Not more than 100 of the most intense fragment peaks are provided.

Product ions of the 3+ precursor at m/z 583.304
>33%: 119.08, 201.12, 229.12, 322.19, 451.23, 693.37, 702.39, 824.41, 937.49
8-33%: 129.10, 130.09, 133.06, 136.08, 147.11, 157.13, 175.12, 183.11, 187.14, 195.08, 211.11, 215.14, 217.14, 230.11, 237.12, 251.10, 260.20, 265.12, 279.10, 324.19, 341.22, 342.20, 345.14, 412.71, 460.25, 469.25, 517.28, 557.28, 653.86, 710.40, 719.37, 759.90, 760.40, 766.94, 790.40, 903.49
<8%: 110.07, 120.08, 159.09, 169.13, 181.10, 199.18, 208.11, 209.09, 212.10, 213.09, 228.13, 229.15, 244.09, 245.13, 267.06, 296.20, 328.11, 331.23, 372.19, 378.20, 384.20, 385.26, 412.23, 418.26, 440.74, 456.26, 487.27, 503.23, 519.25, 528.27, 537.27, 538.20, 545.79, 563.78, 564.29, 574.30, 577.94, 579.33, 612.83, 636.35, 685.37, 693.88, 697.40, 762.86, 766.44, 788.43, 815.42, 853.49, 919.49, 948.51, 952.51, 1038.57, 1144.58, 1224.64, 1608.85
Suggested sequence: TQDPTTRPSFQASALK
Posterior probability: 0.99
Elemental formula: C75H122N22O26 | Theoretical neutral mass: 1746.8901 Da | Matched intensity: 27% | Protein match: Tetratricopeptide repeat-containing domain (A0A0F7SI76) | Neutral mass: 1746.890 Da | Residues whose order the peaks leave open: T1-Q2, T5-R7, P8-A12
Peak labels: 147.11 y1+, 260.20 y2+, 331.23 y3+, 418.26 y4+, 948.51 y9+, 653.86 y12++, 702.39 y13++, 759.90 y14++, 230.11 b2+, 345.14 b3+, 129.10 y1-H2O+, 130.09 y1-NH3+, 201.12 y4-NH3++, 815.42 y15-NH3++, 212.10 b2-H2O+, 213.09 b2-NH3+, 328.11 b3-NH3+, 456.26 int(PTTR), 120.08 Imm-F, 760.40 y14++ 13C

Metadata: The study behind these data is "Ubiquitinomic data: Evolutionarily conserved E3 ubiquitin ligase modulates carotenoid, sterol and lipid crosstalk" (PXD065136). Origin (species): Phaffia rhodozyma. Recorded for this sample: strain: CBS 6938; material: cells; time: 12 h culture; extract: K-ε-GG ubiquitin remnant peptide enrichment. Digestion of the proteins employed trypsin. Acquisition details: instrument Q Exactive HF-X, fragmentation HCD.